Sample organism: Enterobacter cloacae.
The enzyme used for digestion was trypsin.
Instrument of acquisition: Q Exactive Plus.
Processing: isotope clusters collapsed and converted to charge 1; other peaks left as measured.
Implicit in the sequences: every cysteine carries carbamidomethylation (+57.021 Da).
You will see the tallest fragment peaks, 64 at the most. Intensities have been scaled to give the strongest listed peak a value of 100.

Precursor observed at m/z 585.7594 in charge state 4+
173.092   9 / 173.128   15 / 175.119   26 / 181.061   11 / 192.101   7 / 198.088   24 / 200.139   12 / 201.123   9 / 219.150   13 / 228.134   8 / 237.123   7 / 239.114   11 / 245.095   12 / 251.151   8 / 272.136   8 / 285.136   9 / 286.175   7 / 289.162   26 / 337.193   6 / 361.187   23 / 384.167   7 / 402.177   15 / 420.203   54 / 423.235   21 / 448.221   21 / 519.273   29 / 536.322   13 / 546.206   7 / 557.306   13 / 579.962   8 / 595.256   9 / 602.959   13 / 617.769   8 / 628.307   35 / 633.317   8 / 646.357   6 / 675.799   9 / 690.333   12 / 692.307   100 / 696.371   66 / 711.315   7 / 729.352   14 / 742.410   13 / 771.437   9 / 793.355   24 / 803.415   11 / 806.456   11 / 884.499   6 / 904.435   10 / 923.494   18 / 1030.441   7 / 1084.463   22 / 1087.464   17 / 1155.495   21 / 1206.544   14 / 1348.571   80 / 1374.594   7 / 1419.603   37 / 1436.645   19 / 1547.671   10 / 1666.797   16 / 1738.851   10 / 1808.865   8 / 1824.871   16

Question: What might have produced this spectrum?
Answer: YTHFDAGTHGFNAQTPM(+15.99)WDK
Confidence in the match: 0.99

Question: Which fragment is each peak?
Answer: y3 +WDK 448.221; y4 +M(+15.99) 595.256; y5 +P 692.307; y6 +T 793.355; b3 +YTH 402.177; b9 1030.441; b10 +G 1087.464; b11(2+) +F 617.769; b12 +N 1348.571; b13 +A 1419.603; b14 +Q 1547.671; y5-64 628.307; b3-18 384.167; a2 237.123; internal PM(+15.99)WD 546.206

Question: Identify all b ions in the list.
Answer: b3, b9, b10, b11, b12, b13 and b14.